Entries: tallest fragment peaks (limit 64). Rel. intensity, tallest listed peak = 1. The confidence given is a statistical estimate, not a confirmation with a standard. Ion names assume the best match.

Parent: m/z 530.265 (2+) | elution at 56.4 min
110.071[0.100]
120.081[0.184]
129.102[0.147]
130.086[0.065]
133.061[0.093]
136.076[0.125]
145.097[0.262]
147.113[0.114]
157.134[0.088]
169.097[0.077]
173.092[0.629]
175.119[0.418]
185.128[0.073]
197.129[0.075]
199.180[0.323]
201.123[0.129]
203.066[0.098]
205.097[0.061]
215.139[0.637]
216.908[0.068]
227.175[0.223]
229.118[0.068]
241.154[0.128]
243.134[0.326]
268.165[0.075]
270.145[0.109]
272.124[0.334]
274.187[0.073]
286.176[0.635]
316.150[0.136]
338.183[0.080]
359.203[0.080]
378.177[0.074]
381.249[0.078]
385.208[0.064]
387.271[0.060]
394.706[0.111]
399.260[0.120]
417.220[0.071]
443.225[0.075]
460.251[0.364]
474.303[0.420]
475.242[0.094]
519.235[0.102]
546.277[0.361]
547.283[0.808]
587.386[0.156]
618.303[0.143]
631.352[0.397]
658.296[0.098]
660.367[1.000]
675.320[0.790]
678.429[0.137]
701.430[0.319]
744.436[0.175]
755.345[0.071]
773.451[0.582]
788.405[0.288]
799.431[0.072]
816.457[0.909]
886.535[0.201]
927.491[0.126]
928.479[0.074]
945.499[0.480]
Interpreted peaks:
175.119	y1
338.183	y2
475.242	y3
546.277	y4
675.320	y5
788.405	y6
394.706	y6²⁺
272.124	b2
385.208	b3
658.296	y5-NH3
110.071	imm(H)
136.076	imm(Y)
Call: [+43.0058]-DLIEAHYR, 50%
Precursor neutral mass: 1058.515 Da

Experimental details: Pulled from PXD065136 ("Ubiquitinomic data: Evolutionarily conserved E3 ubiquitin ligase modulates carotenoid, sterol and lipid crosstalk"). Taxon: Phaffia rhodozyma. The sample: strain: CBS 6938; genotype: wild type; material: cells; time: 12 h culture; extract: K-ε-GG ubiquitin remnant peptide enrichment. Digested with trypsin. Tandem mass spectra were obtained on Q Exactive HF-X by means of HCD fragmentation.